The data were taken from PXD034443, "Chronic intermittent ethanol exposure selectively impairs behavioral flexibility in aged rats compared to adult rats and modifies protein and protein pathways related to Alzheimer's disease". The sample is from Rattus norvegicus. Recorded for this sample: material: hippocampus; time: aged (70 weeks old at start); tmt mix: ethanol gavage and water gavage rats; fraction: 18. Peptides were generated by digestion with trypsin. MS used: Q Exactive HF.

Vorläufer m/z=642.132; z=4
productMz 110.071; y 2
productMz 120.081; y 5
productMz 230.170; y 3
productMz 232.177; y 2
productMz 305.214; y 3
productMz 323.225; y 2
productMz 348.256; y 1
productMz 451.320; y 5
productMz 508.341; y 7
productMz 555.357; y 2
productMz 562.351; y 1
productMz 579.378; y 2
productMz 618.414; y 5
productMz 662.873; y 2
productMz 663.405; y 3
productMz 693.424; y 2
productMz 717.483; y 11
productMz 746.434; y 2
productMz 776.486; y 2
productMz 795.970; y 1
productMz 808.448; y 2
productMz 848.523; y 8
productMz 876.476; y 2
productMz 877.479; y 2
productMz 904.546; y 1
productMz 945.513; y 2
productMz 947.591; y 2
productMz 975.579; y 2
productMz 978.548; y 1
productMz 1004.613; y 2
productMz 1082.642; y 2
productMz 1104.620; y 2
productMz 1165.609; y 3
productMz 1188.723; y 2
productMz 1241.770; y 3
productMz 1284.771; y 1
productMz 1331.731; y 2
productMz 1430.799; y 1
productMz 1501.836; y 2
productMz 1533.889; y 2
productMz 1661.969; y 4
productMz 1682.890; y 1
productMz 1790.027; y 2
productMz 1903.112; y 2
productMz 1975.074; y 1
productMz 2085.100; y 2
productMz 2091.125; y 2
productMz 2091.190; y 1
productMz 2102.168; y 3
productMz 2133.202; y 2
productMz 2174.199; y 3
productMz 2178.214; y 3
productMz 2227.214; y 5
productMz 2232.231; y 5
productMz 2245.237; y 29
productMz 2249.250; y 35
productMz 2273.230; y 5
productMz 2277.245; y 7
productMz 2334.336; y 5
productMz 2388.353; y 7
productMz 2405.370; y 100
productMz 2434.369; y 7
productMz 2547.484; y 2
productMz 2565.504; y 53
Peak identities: 305.214 (cleaved tag); 451.320 (y1); 562.351 (b3); 663.405 (b4); 746.434 (y8++); 776.486 (b5); 795.970 (y9++); 904.546 (b6); 947.591 (a7); 975.579 (b7); 1241.770 (y6); 1661.969 (y10); 1682.890 (b14); 1790.027 (y11); 1903.112 (y12); 2091.190 (y14); 2565.504 (precursor)
Potential peptides:
1) [+304.2071]-GLSTLQAVLDSAAEK[+304.2071]K[+304.2071], carrying a sodium ion in place of a proton (+21.982 Da) at an undetermined site 0.40
2) something else 0.60
Measured neutral mass: 2564.499 Da